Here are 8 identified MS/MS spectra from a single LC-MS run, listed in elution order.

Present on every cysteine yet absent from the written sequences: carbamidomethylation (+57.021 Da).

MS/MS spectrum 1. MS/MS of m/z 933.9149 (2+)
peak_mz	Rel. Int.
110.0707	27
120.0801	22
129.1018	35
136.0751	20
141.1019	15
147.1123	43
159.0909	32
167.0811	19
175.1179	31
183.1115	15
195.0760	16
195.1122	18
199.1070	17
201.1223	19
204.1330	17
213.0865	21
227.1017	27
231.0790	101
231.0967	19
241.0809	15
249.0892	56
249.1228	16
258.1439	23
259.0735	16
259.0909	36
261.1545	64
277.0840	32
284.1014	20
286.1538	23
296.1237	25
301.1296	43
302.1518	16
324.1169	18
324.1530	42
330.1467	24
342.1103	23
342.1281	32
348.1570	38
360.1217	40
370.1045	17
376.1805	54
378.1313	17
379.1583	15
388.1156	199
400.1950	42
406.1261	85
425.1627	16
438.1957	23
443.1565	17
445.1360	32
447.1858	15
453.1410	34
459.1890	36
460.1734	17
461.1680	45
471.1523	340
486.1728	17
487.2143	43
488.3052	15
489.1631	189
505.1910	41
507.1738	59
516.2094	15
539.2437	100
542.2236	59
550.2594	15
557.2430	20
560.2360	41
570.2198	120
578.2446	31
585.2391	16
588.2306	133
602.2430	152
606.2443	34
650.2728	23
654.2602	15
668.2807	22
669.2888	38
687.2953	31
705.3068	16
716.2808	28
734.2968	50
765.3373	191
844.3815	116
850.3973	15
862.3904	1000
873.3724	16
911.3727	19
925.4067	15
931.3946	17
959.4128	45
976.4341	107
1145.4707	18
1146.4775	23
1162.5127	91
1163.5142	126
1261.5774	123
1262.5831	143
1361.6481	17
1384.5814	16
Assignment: EEM[+15.9949]TVVWNPPEYDGGK (prob. 0.99)
Precursor error: +0.6 ppm | Backbone bonds with an ion: 14 of 15 | Species: Homo sapiens
Annotation:
y1 +K: 147.1123
y2 +G: 204.1330
y3 +G: 261.1545
y4 +D: 376.1805
y5 +Y: 539.2437
y6 +E: 668.2807
y7 +P: 765.3373
y8 +P: 862.3904
y9 +N: 976.4341
y10 +W: 1162.5127
y11 +V: 1261.5774
b2 +EE: 259.0909
b3 +M[+15.9949]: 406.1261
b4 +T: 507.1738
b5 +V: 606.2443
b6 +V: 705.3068
y1-H2O: 129.1018
y6-H2O: 650.2728
y8-H2O: 844.3815
y9-NH3: 959.4128
b2-H2O: 241.0809
b3-CH4SO: 342.1281
b3-H2O: 388.1156
b4-H2O: 489.1631
b5-H2O: 588.2306
b6-H2O: 687.2953
b7-H2O: 873.3724
a2: 231.0967
a3: 378.1313
a5: 578.2446
internal TV-H2O: 183.1115
internal PP: 195.1122
internal PE-CO: 199.1070
internal TV: 201.1223
internal PE: 227.1017
internal M[+15.9949]T-H2O: 231.0790
internal M[+15.9949]T: 249.0892
internal EM[+15.9949]-H2O: 259.0735
internal EM[+15.9949]: 277.0840
internal VW: 286.1538
internal WN: 301.1296
internal PPE: 324.1530
internal M[+15.9949]TV-H2O: 330.1467
internal M[+15.9949]TV: 348.1570
internal VWN: 400.1950
internal NPPE: 438.1957
internal PPEY: 487.2143
internal PEYD: 505.1910
internal PPEYD: 602.2430
Y immonium: 136.0751
W immonium: 159.0909
y10 M+1: 1163.5142
y11 M+1: 1262.5831

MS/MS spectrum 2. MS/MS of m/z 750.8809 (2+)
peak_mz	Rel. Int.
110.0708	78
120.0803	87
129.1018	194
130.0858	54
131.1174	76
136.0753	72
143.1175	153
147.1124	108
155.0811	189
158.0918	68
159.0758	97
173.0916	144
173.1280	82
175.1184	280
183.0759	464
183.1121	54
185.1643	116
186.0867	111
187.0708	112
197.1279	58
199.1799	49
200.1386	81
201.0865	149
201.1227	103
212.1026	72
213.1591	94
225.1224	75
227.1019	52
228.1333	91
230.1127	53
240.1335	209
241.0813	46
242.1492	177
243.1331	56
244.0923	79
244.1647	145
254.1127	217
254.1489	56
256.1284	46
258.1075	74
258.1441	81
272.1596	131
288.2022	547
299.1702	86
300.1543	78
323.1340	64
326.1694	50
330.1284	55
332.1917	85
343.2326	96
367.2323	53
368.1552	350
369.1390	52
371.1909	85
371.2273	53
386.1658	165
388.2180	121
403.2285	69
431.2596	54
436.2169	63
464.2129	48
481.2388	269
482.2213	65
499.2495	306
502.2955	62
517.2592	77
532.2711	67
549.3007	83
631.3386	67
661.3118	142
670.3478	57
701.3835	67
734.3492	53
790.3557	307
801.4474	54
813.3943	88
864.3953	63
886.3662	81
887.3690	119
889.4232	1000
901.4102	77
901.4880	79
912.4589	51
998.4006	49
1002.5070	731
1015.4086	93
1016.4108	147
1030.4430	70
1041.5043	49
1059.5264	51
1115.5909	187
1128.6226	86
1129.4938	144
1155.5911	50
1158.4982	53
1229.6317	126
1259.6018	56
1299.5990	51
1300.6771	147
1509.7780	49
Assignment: [+42.0106]-SAANLIVEEEDLR (prob. 0.99)
Precursor error: +0.3 ppm | Backbone bonds with an ion: 11 of 12 | Species: Homo sapiens
Annotation:
y1 +R: 175.1184
y2 +L: 288.2022
y3 +D: 403.2285
y4 +E: 532.2711
y5 +E: 661.3118
y6 +E: 790.3557
y7 +V: 889.4232
y8 +I: 1002.5070
y9 +L: 1115.5909
y10 +N: 1229.6317
y11 +A: 1300.6771
b2 +[+42.0106]-SA: 201.0865
b4 +AN: 386.1658
b5 +L: 499.2495
y1-NH3: 158.0918
b2-H2O: 183.0759
b3-H2O: 254.1127
b4-H2O: 368.1552
b4-NH3: 369.1390
b5-H2O: 481.2388
b5-NH3: 482.2213
a2: 173.0916
internal IV-CO: 185.1643
internal AN: 186.0867
internal NL-CO: 200.1386
internal IV: 213.1591
internal NL: 228.1333
internal ANL: 299.1702

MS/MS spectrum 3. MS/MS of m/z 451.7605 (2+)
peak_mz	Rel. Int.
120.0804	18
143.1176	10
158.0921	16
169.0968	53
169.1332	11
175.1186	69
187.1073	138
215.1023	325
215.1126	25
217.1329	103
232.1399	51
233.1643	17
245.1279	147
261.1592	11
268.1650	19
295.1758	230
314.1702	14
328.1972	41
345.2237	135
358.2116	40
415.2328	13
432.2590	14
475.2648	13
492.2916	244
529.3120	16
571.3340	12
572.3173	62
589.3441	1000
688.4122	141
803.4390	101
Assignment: VDVPFIGR (prob. 0.99)
Precursor error: +4.8 ppm | Backbone bonds with an ion: 7 of 7 | Species: Homo sapiens
Annotation:
y1 +R: 175.1186
y2 +G: 232.1399
y3 +I: 345.2237
y4 +F: 492.2916
y5 +P: 589.3441
y5++: 295.1758
y6 +V: 688.4122
y7 +D: 803.4390
b2 +VD: 215.1023
b3 +V: 314.1702
y1-NH3: 158.0921
y2-NH3: 215.1126
y3-NH3: 328.1972
y4-NH3: 475.2648
y5-NH3: 572.3173
a2: 187.1073
internal PF-CO: 217.1329
internal FI-CO: 233.1643
internal PF: 245.1279
internal FI: 261.1592
internal PFI: 358.2116
internal PFIG: 415.2328
F immonium: 120.0804

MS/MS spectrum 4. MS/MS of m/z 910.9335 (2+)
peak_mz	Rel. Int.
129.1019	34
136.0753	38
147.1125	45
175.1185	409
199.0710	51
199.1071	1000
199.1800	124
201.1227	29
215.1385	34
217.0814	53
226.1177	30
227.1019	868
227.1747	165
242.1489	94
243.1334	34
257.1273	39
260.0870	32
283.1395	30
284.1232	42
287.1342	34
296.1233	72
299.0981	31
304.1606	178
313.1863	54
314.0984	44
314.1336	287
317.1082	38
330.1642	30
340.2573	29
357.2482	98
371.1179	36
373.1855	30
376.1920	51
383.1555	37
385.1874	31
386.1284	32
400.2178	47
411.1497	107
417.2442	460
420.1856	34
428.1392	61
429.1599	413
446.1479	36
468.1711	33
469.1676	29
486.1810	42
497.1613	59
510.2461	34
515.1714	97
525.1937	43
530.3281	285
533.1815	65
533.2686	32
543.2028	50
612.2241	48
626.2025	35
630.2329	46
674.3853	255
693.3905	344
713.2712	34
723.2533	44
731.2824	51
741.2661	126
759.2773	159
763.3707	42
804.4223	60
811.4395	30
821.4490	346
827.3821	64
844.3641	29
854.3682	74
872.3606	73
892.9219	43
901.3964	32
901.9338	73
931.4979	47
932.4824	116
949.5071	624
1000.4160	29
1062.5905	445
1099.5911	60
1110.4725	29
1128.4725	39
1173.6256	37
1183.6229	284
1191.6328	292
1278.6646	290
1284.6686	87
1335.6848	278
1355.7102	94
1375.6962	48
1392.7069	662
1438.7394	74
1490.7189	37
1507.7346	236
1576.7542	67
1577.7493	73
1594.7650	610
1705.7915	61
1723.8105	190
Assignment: PESDGGSEIQQYILER (prob. 0.99)
Precursor error: -3.5 ppm | Backbone bonds with an ion: 15 of 15 | Species: Homo sapiens
Annotation:
y1 +R: 175.1185
y2 +E: 304.1606
y3 +L: 417.2442
y4 +I: 530.3281
y5 +Y: 693.3905
y6 +Q: 821.4490
y7 +Q: 949.5071
y8 +I: 1062.5905
y9 +E: 1191.6328
y10 +S: 1278.6646
y11 +G: 1335.6848
y12 +G: 1392.7069
y13 +D: 1507.7346
y14 +S: 1594.7650
y15 +E: 1723.8105
b2 +PE: 227.1019
b3 +S: 314.1336
b4 +D: 429.1599
b5 +G: 486.1810
b6 +G: 543.2028
b7 +S: 630.2329
b8 +E: 759.2773
b9 +I: 872.3606
b10 +Q: 1000.4160
b11 +Q: 1128.4725
y2-NH3: 287.1342
y3-NH3: 400.2178
y6-NH3: 804.4223
y7-H2O: 931.4979
y7-NH3: 932.4824
y9-H2O: 1173.6256
y13-NH3: 1490.7189
y14-H2O: 1576.7542
y14-NH3: 1577.7493
y15-H2O: 1705.7915
b3-H2O: 296.1233
b4-H2O: 411.1497
b5-H2O: 468.1711
b6-H2O: 525.1937
b7-H2O: 612.2241
b8-H2O: 741.2661
b11-H2O: 1110.4725
a2: 199.1071
a8: 731.2824
a9: 844.3641
precursor-H2O++: 901.9338
internal ES-H2O: 199.0710
internal IL-CO: 199.1800
internal EI-CO: 215.1385
internal ES: 217.0814
internal IL: 227.1747
internal IQ: 242.1489
internal EI: 243.1334
internal SDG: 260.0870
internal SDGG: 317.1082
internal SEI: 330.1642
internal QQY: 420.1856
internal IQQY: 533.2686
Y immonium: 136.0753

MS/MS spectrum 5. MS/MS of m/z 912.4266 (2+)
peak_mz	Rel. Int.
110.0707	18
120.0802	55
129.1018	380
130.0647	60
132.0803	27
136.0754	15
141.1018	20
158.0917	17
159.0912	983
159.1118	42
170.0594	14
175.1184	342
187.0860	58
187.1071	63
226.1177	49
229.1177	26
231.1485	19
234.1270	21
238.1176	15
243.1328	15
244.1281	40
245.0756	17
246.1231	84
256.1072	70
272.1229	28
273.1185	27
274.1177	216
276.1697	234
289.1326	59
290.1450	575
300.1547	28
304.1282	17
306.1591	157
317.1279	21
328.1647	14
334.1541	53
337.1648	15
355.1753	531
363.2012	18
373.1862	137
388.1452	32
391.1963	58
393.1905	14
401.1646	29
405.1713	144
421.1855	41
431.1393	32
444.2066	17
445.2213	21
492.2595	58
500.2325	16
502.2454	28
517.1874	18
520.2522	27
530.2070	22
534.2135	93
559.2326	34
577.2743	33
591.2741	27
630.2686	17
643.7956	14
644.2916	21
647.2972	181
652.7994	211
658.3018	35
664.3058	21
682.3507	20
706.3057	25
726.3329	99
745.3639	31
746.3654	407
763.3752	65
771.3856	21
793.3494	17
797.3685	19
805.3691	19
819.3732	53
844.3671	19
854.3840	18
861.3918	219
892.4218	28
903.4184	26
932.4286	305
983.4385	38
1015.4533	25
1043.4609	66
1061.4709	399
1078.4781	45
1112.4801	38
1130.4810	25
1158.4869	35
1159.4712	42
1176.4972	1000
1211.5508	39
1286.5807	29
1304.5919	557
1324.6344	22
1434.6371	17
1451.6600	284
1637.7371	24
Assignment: VSWFKDEADVLEDDR (prob. 0.99)
Precursor error: +0.7 ppm | Backbone bonds with an ion: 13 of 14 | Species: Homo sapiens
Annotation:
y1 +R: 175.1184
y2 +D: 290.1450
y3 +D: 405.1713
y4 +E: 534.2135
y5 +L: 647.2972
y6 +V: 746.3654
y7 +D: 861.3918
y8 +A: 932.4286
y9 +E: 1061.4709
y10 +D: 1176.4972
y11 +K: 1304.5919
y11++: 652.7994
y12 +F: 1451.6600
y12++: 726.3329
y13 +W: 1637.7371
y13++: 819.3732
b2 +VS: 187.1071
b3 +W: 373.1862
b4 +F: 520.2522
b6 +KD: 763.3752
b7 +E: 892.4218
b9 +AD: 1078.4781
y1-NH3: 158.0917
y2-NH3: 273.1185
y3-NH3: 388.1452
y4-NH3: 517.1874
y5-NH3: 630.2686
y7-NH3: 844.3671
y9-H2O: 1043.4609
y10-H2O: 1158.4869
y10-NH3: 1159.4712
y11-H2O: 1286.5807
y11-H2O++: 643.7956
y11-NH3++: 644.2916
y12-NH3: 1434.6371
b3-H2O: 355.1753
b4-H2O: 502.2454
b6-H2O: 745.3639
a2: 159.1118
a4: 492.2595
precursor-H2O++: 903.4184
internal LE: 243.1328
internal KD: 244.1281
internal DE: 245.0756
internal SW-CO: 246.1231
internal SW-H2O: 256.1072
internal SW: 274.1177
internal FK: 276.1697
internal WF-CO: 306.1591
internal WF: 334.1541
internal FKD: 391.1963
internal SWF: 421.1855
internal DEAD: 431.1393
internal KDEA: 444.2066
internal WFKD: 577.2743
F immonium: 120.0802
W immonium: 159.0912

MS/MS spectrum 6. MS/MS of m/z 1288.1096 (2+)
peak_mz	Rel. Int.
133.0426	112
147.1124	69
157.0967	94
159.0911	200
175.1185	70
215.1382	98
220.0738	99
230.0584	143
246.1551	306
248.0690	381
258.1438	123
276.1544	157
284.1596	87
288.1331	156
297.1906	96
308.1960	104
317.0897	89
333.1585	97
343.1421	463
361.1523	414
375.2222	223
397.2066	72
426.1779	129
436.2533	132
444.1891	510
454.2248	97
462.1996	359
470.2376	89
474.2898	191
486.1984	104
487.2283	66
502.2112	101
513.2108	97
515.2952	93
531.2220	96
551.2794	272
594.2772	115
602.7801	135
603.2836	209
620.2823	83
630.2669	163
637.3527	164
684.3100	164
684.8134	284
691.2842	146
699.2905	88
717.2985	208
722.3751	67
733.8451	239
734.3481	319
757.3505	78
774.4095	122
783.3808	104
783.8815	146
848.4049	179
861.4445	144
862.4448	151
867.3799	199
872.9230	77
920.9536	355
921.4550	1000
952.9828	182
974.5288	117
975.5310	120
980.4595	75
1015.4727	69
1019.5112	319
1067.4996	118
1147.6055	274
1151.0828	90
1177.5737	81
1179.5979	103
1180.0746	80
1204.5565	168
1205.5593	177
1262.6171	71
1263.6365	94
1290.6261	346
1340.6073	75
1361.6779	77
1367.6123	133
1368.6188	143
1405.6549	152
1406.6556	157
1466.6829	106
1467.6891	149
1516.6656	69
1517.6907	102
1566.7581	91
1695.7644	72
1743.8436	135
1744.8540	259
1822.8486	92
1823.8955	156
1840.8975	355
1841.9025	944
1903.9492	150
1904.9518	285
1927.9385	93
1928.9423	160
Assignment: CSLTWSPPLQDGGSDISHYVVEK (prob. 0.99)
Precursor error: -0.5 ppm | Backbone bonds with an ion: 16 of 22 | Species: Homo sapiens
Annotation:
y1 +K: 147.1124
y2 +E: 276.1544
y3 +V: 375.2222
y4 +V: 474.2898
y5 +Y: 637.3527
y6 +H: 774.4095
y7 +S: 861.4445
y8 +I: 974.5288
y12: 1290.6261
y13 +D: 1405.6549
y16 +PLQ: 1743.8436
y17 +P: 1840.8975
y17++: 920.9536
y18 +S: 1927.9385
b2 +CS: 248.0690
b3 +L: 361.1523
b4 +T: 462.1996
y2-H2O: 258.1438
b2-H2O: 230.0584
b3-H2O: 343.1421
b4-H2O: 444.1891
b5-H2O: 630.2669
b6-H2O: 717.2985
a1: 133.0426
a2: 220.0738
a3: 333.1585
internal PPL: 308.1960
internal PPLQ: 436.2533
internal PLQD: 454.2248
internal SHYV: 487.2283
internal PPLQD: 551.2794
W immonium: 159.0911
y7 M+1: 862.4448
y8 M+1: 975.5310
y13 M+1: 1406.6556
y16 M+1: 1744.8540
y18 M+1: 1928.9423

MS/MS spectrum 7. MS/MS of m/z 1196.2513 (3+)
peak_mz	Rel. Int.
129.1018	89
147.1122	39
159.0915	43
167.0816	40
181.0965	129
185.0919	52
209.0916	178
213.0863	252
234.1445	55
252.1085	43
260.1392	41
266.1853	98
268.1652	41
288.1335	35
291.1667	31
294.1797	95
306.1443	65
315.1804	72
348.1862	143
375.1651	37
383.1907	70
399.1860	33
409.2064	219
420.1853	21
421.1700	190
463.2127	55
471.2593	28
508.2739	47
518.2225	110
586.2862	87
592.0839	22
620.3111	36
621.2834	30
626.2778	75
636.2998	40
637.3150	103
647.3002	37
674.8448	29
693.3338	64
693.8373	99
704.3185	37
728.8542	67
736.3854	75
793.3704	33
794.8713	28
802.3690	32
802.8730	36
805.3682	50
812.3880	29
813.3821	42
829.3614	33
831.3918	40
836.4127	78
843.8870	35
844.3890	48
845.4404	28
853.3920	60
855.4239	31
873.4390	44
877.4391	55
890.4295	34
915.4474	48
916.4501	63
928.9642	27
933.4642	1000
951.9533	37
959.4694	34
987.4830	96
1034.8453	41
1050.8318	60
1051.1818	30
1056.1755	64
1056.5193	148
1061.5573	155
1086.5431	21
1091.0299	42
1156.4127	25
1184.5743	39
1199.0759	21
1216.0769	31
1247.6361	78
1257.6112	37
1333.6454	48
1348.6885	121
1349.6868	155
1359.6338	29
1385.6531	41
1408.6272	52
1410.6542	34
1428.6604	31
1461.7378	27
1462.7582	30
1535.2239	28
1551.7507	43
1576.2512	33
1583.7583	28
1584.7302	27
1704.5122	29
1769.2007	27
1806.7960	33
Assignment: QPPDPPVDVEVHNPTAEAMTITWKPPLYDGGSK (prob. 0.90)
Precursor error: -3.6 ppm | Backbone bonds with an ion: 11 of 32 | Species: Homo sapiens
Annotation:
y1 +K: 147.1122
y2 +S: 234.1445
y3 +G: 291.1667
y4 +G: 348.1862
y5 +D: 463.2127
y6 +Y: 626.2778
y8 +PL: 836.4127
y9 +P: 933.4642
y10 +K: 1061.5573
y11 +W: 1247.6361
y12 +T: 1348.6885
y12++: 674.8448
y1-H2O: 129.1018
y9-H2O: 915.4474
y22-NH3++: 1199.0759
b2-NH3: 209.0916
b3-NH3: 306.1443
b4-H2O: 420.1853
b4-NH3: 421.1700
b5-NH3: 518.2225
b12-NH3++: 647.3002
internal PD-CO: 185.0919
internal PD: 213.0863
internal HN: 252.1085
internal TW-CO: 260.1392
internal TW: 288.1335
internal PPV: 294.1797
internal WK: 315.1804
internal PTAE: 399.1860
internal DPPV: 409.2064
internal PPLY: 471.2593
internal PPVDV: 508.2739
internal PPLYD: 586.2862
internal PDPPVD: 621.2834
internal PPVDVE: 637.3150
W immonium: 159.0915
y12 M+1: 1349.6868

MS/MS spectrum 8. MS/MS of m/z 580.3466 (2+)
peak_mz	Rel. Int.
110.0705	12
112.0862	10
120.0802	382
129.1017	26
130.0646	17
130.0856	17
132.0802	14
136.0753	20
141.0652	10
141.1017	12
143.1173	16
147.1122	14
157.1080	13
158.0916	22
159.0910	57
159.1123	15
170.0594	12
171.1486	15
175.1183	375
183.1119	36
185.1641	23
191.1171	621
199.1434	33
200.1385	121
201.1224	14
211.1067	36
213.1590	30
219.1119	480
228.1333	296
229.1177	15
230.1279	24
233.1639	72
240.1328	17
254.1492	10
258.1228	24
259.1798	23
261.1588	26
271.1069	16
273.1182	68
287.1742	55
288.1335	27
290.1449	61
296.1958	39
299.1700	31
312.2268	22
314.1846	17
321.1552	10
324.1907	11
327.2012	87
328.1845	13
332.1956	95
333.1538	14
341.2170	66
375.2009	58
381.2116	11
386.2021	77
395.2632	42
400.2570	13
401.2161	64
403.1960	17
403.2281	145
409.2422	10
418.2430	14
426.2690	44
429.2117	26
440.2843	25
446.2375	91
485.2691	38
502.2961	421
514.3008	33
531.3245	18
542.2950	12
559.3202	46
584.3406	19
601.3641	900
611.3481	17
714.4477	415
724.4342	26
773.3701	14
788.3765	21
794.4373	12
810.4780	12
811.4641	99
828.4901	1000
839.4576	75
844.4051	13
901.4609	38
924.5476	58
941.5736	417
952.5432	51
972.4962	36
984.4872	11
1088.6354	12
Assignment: AFINIVVLDR (prob. 0.99)
Precursor error: +2.2 ppm | Backbone bonds with an ion: 9 of 9 | Species: Homo sapiens
Annotation:
y1 +R: 175.1183
y2 +D: 290.1449
y3 +L: 403.2281
y4 +V: 502.2961
y5 +V: 601.3641
y6 +I: 714.4477
y7 +N: 828.4901
y8 +I: 941.5736
y9 +F: 1088.6354
b2 +AF: 219.1119
b3 +I: 332.1956
b4 +N: 446.2375
b5 +I: 559.3202
y1-H2O: 157.1080
y1-NH3: 158.0916
y2-NH3: 273.1182
y3-NH3: 386.2021
y4-NH3: 485.2691
y5-NH3: 584.3406
y7-H2O: 810.4780
y7-NH3: 811.4641
y8-NH3: 924.5476
b3-H2O: 314.1846
b4-NH3: 429.2117
b5-NH3: 542.2950
a2: 191.1171
a4: 418.2430
a5: 531.3245
internal VV-CO: 171.1486
internal IV-CO: 185.1641
internal VV: 199.1434
internal IN-CO: 200.1385
internal LD-CO: 201.1224
internal IV: 213.1590
internal IN: 228.1333
internal LD: 229.1177
internal FI-CO: 233.1639
internal FI: 261.1588
internal IVV: 312.2268
internal NIV: 327.2012
internal VLD: 328.1845
internal INI: 341.2170
internal FIN: 375.2009
internal NIVV: 426.2690
internal INIV: 440.2843
R-NH3 immonium: 112.0862
F immonium: 120.0802

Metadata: Sampled organism(s): Homo sapiens. Experimental condition: clinical group: histologically normal; time: adult; material: heart; extract: SDS-PAGE gel protein fractionation; method: gel fractionation, LTQ Orbitrap Elite; fraction: 04. The digest was prepared with trypsin. The fragments were produced by HCD.